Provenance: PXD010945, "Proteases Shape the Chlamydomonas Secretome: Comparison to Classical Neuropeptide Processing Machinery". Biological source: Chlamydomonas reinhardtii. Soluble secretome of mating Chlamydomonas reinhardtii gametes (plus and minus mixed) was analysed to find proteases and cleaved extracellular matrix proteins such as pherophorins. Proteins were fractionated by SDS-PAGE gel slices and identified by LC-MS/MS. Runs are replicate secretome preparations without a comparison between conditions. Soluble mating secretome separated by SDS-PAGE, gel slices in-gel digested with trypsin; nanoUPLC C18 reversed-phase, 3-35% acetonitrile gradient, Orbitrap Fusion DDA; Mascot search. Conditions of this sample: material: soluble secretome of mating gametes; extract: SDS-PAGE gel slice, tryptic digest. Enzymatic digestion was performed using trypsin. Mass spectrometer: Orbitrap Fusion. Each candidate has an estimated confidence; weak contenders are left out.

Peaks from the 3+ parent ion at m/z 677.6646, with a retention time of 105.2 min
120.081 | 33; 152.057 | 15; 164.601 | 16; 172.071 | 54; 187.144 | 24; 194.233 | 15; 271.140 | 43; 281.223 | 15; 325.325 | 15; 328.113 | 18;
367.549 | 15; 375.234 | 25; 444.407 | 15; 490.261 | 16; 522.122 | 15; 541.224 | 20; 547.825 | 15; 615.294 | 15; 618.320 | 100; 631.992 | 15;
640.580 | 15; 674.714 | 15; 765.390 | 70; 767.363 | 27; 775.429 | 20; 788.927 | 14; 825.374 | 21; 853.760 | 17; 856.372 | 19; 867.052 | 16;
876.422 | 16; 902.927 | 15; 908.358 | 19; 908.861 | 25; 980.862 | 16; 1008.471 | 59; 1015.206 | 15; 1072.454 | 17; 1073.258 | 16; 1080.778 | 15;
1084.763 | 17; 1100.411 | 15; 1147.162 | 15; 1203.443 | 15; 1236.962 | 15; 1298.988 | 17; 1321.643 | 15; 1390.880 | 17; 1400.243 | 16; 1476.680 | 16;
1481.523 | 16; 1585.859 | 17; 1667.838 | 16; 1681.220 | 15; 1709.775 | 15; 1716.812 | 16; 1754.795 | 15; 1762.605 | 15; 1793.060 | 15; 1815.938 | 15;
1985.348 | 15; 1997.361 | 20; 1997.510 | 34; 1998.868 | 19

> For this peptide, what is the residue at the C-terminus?
R, that is, arginine.

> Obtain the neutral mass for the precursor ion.
Result 2029.972 Da; calc: (m/z − 1.00728) × 3.

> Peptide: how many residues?
The peptide is 19 residues long.

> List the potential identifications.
{"GNVINPDDVVDQFGADSLR": 0.99}

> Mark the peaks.
120.08: imm(F); 172.07: b2; 271.14: b3; 328.11: internal-PDD; 375.23: y3; 490.26: y4; 618.32: y6; 765.39: y7; 767.36: y14++; 825.37: b8; 876.42: y8-NH3; 1008.47: y9; 1321.64: y12

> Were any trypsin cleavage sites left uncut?
None.

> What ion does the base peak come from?
At m/z 618.320: y6, corresponding to the last 6 residues (GADSLR), charge 1+.